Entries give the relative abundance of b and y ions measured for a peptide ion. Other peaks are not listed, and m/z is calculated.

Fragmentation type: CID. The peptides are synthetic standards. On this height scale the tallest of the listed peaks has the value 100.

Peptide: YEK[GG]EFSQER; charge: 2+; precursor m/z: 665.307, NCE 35
#1 293.113 | 4 [b2+]
#2 304.162 | 5 [y2+]
#3 432.220 | 7 [y3+]
#4 519.252 | 100 [y4+]
#5 535.251 | 20 [b3+]
#6 583.775 | 4 [y8++]
#7 795.363 | 37 [y6+]
#8 811.362 | 9 [b5+]
#9 898.394 | 3 [b6+]
#10 1026.453 | 3 [b7+]
#11 1037.501 | 16 [y7+]
#12 1155.495 | 3 [b8+]

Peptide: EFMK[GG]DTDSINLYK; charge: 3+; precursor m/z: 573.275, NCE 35
#1 269.155 | 3 [y4++]
#2 277.118 | 5 [b2+]
#3 310.176 | 38 [y2+]
#4 325.697 | 6 [y5++]
#5 369.213 | 28 [y6++]
#6 383.165 | 1 [b5++]
#7 408.159 | 2 [b3+]
#8 423.260 | 16 [y3+]
#9 426.727 | 21 [y7++]
#10 433.689 | 3 [b6++]
#11 477.251 | 31 [y8++]
#12 491.203 | 7 [b7++]
#13 534.764 | 38 [y9++]
#14 537.303 | 100 [y4+]
#15 591.261 | 6 [b9++]
#16 648.282 | 4 [b10++]
#17 650.387 | 48 [y5+]
#18 655.833 | 36 [y10++]
#19 704.824 | 8 [b11++]
#20 721.353 | 48 [y11++]
#21 737.419 | 97 [y6+]
#22 765.324 | 5 [b5+]
#23 786.356 | 6 [b12++]
#24 794.887 | 5 [y12++]
#25 852.446 | 67 [y7+]
#26 866.371 | 2 [b6+]
#27 953.494 | 5 [y8+]
#28 981.398 | 1 [b7+]
#29 1068.521 | 4 [y9+]

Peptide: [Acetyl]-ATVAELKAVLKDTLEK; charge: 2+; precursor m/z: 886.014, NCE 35
#1 276.155 | 4 [y2+]
#2 314.171 | 38 [b3+]
#3 385.208 | 43 [b4+]
#4 389.239 | 5 [y3+]
#5 490.287 | 29 [y4+]
#6 508.803 | 2 [y9++]
#7 514.251 | 55 [b5+]
#8 572.850 | 4 [y10++]
#9 583.861 | 1 [b11++]
#10 605.314 | 29 [y5+]
#11 627.335 | 25 [b6+]
#12 629.392 | 13 [y11++]
#13 641.374 | 2 [b12++]
#14 691.898 | 1 [b13++]
#15 693.914 | 6 [y12++]
#16 729.432 | 17 [y13++]
#17 733.409 | 35 [y6+]
#18 748.440 | 2 [b14++]
#19 755.430 | 4 [b7+]
#20 778.967 | 9 [y14++]
#21 812.961 | 13 [b15++]
#22 826.467 | 28 [b8+]
#23 829.490 | 17 [y15++]
#24 846.493 | 50 [y7+]
#25 925.535 | 30 [b9+]
#26 945.562 | 42 [y8+]
#27 1016.599 | 100 [y9+]
#28 1038.619 | 11 [b10+]
#29 1144.694 | 53 [y10+]
#30 1166.714 | 8 [b11+]
#31 1257.778 | 27 [y11+]
#32 1281.741 | 21 [b12+]
#33 1382.789 | 5 [b13+]
#34 1386.820 | 14 [y12+]
#35 1457.857 | 15 [y13+]
#36 1495.873 | 9 [b14+]
#37 1556.926 | 1 [y14+]
#38 1624.916 | 4 [b15+]

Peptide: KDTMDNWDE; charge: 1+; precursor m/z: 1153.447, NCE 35
#1 476.217 | 3 [b4+]
#2 591.244 | 30 [b5+]
#3 678.237 | 1 [y5+]
#4 705.287 | 7 [b6+]
#5 809.277 | 2 [y6+]
#6 891.367 | 25 [b7+]
#7 910.325 | 7 [y7+]
#8 1006.393 | 100 [b8+]
#9 1025.352 | 3 [y8+]

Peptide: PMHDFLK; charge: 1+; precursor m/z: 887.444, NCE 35
#1 366.159 | 4 [b3+]
#2 407.265 | 4 [y3+]
#3 481.186 | 23 [b4+]
#4 522.292 | 7 [y4+]
#5 628.255 | 42 [b5+]
#6 659.351 | 21 [y5+]
#7 741.339 | 100 [b6+]
#8 790.392 | 4 [y6+]

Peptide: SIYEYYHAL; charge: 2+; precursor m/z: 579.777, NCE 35
#1 201.123 | 16 [b2+]
#2 203.139 | 6 [y2+]
#3 333.666 | 1 [y5++]
#4 340.198 | 12 [y3+]
#5 364.187 | 10 [b3+]
#6 478.711 | 6 [b7++]
#7 479.719 | 69 [y7++]
#8 493.229 | 15 [b4+]
#9 503.261 | 20 [y4+]
#10 514.230 | 38 [b8++]
#11 536.261 | 6 [y8++]
#12 656.293 | 6 [b5+]
#13 666.325 | 24 [y5+]
#14 795.367 | 21 [y6+]
#15 819.356 | 7 [b6+]
#16 956.415 | 8 [b7+]
#17 958.430 | 100 [y7+]
#18 1027.452 | 6 [b8+]

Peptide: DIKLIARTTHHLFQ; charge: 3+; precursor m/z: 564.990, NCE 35
#1 229.118 | 2 [b2+]
#2 294.145 | 14 [y2+]
#3 357.213 | 1 [b3+]
#4 391.701 | 1 [y6++]
#5 407.229 | 2 [y3+]
#6 456.287 | 1 [b8++]
#7 470.297 | 3 [b4+]
#8 506.811 | 9 [b9++]
#9 544.288 | 12 [y4+]
#10 555.794 | 4 [y9++]
#11 575.341 | 6 [b10++]
#12 583.381 | 1 [b5+]
#13 612.336 | 18 [y10++]
#14 643.870 | 18 [b11++]
#15 668.878 | 52 [y11++]
#16 681.347 | 1 [y5+]
#17 700.412 | 35 [b12++]
#18 732.925 | 46 [y12++]
#19 773.946 | 100 [b13++]
#20 782.394 | 2 [y6+]

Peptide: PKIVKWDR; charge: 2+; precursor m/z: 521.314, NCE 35
#1 175.119 | 16 [y1+]
#2 226.155 | 27 [b2+]
#3 290.146 | 3 [y2+]
#4 302.664 | 1 [y4++]
#5 339.239 | 30 [b3+]
#6 408.740 | 11 [y6++]
#7 438.307 | 19 [b4+]
#8 472.787 | 37 [y7++]
#9 476.225 | 28 [y3+]
#10 566.402 | 9 [b5+]
#11 604.320 | 41 [y4+]
#12 703.389 | 67 [y5+]
#13 752.482 | 3 [b6+]
#14 816.473 | 100 [y6+]
#15 867.509 | 29 [b7+]
#16 944.568 | 4 [y7+]

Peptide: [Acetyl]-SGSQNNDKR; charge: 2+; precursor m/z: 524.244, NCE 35
#1 175.119 | 12 [y1+]
#2 187.071 | 1 [b2+]
#3 274.103 | 5 [b3+]
#4 303.214 | 100 [y2+]
#5 323.667 | 52 [y5++]
#6 387.696 | 1 [y6++]
#7 402.162 | 5 [b4+]
#8 418.241 | 4 [y3+]
#9 431.212 | 18 [y7++]
#10 437.188 | 3 [b8++]
#11 459.723 | 35 [y8++]
#12 516.205 | 26 [b5+]
#13 532.284 | 6 [y4+]
#14 630.248 | 3 [b6+]
#15 646.327 | 20 [y5+]
#16 745.275 | 12 [b7+]
#17 774.385 | 10 [y6+]

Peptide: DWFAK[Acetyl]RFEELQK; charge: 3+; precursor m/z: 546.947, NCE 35
#1 275.171 | 1 [y2+]
#2 302.114 | 12 [b2+]
#3 449.182 | 2 [b3+]
#4 475.259 | 3 [y7++]
#5 517.298 | 1 [y4+]
#6 560.311 | 4 [y8++]
#7 561.772 | 1 [b8++]
#8 595.830 | 9 [y9++]
#9 669.364 | 100 [y10++]
#10 746.865 | 1 [b11++]

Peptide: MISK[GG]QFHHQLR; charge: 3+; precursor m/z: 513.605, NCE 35
#1 245.132 | 4 [b2+]
#2 416.262 | 1 [y3+]
#3 419.228 | 1 [y6++]
#4 483.257 | 2 [y7++]
#5 553.320 | 3 [y4+]
#6 574.302 | 1 [b4+]
#7 604.326 | 5 [y8++]
#8 647.842 | 100 [y9++]
#9 704.384 | 10 [y10++]

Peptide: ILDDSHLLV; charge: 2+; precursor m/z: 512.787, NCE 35
#1 227.175 | 28 [b2+]
#2 231.170 | 4 [y2+]
#3 342.202 | 6 [b3+]
#4 344.254 | 1 [y3+]
#5 397.706 | 8 [b7++]
#6 454.248 | 63 [b8++]
#7 456.245 | 3 [y8++]
#8 457.229 | 4 [b4+]
#9 481.313 | 2 [y4+]
#10 568.345 | 9 [y5+]
#11 681.320 | 12 [b6+]
#12 683.372 | 8 [y6+]
#13 794.404 | 24 [b7+]
#14 798.399 | 100 [y7+]
#15 907.488 | 31 [b8+]
#16 911.483 | 10 [y8+]

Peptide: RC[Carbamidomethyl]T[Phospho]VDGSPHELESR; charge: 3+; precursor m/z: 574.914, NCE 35
#1 175.119 | 3 [y1+]
#2 262.151 | 48 [y2+]
#3 317.139 | 10 [b2+]
#4 356.628 | 3 [b5++]
#5 385.693 | 23 [y6++]
#6 391.194 | 14 [y3+]
#7 428.655 | 2 [b7++]
#8 434.220 | 59 [y7++]
#9 477.181 | 1 [b8++]
#10 477.736 | 5 [y8++]
#11 498.153 | 6 [b3+]
#12 504.278 | 21 [y4+]
#13 506.246 | 100 [y9++]
#14 545.710 | 17 [b9++]
#15 563.760 | 17 [y10++]
#16 597.221 | 3 [b4+]
#17 610.232 | 10 [b10++]
#18 613.294 | 30 [y11++]
#19 633.320 | 32 [y5+]
#20 666.774 | 6 [b11++]
#21 703.801 | 1 [y12++]
#22 712.248 | 60 [b5+]
#23 731.295 | 51 [b12++]
#24 769.270 | 4 [b6+]
#25 770.379 | 16 [y6+]
#26 774.811 | 1 [b13++]
#27 783.816 | 3 [y13++]
#28 856.302 | 5 [b7+]
#29 867.432 | 9 [y7+]
#30 953.355 | 3 [b8+]
#31 954.464 | 2 [y8+]